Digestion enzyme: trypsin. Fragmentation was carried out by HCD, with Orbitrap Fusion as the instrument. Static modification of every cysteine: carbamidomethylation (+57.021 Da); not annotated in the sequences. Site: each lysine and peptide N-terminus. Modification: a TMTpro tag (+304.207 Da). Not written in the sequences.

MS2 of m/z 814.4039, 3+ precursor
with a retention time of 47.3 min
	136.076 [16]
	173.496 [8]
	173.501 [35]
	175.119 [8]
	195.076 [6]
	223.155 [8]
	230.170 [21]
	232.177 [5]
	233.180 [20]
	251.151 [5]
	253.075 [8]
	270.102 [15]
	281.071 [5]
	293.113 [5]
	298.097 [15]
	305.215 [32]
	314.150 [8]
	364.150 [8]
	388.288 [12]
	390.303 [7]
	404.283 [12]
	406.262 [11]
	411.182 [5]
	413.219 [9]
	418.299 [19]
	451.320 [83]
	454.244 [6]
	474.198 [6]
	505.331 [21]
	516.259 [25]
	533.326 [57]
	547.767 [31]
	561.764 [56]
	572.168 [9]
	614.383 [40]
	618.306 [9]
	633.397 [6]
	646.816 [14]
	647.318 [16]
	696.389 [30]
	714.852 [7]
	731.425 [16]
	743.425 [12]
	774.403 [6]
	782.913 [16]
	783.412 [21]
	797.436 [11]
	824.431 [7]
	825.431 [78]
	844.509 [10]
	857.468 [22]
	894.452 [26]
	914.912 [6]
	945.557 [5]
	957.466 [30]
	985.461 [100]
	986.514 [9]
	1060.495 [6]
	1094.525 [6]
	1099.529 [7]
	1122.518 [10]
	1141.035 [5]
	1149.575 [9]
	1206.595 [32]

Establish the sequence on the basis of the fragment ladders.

In neutral form, the 3+ precursor at m/z 814.4039 has a mass of 2440.190 Da.

Take water plus a proton (19.018) as the start and read the y series from the C-terminus:
y1 451.320: +432.302 = K(+304.21)
y2 614.383: +163.063 = Y
y3 743.425: +129.042 = E
y4 857.468: +114.043 = N
y5 986.514: +129.046 = E
y6 1149.575: +163.061 = Y
y7 1206.595: +57.020 = G
The gap from the last y ion to the whole peptide (MH+) is 1234.60, which corresponds to residues left unassigned

b-ion ladder, read starting at the N-terminus, from a single proton (1.007):
b1 418.299: +417.292 = L/I with the terminal +304.21
b2 533.326: +115.027 = D
b3 696.389: +163.063 = Y
b4 825.431: +129.042 = E
b5 985.461: +160.030 = C(+57.02)
b6 1122.518: +137.057 = H

Across the two ladders, b 1122.518 to the complement of y 1206.595: 113.09 = L/I

This spectrum was matched to LDYECHIGYENEYK, which has a computed mass of 2440.187 Da. Note that the steps do not separate L from I.

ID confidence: 0.99
Annotated peaks: Imm-Y (136.076); int HI-CO (223.155); int HI (251.151); int CH-CO (270.102); int YE (293.113); int CH (298.097); tag ion (305.215); a1 (390.303); int CHI (411.182); b1 (418.299); y1 (451.320); a2 (505.331); b2 (533.326); b6(2+) (561.764); y2 (614.383); b7(2+) (618.306); b8(2+) (646.816); b8(2+) isotope (647.318); b3 (696.389); y3 (743.425); a4 (797.436); b4 (825.431); y4 (857.468); a5 (957.466); b5 (985.461); y5 (986.514); a6 (1094.525); b6 (1122.518); y6 (1149.575); y7 (1206.595)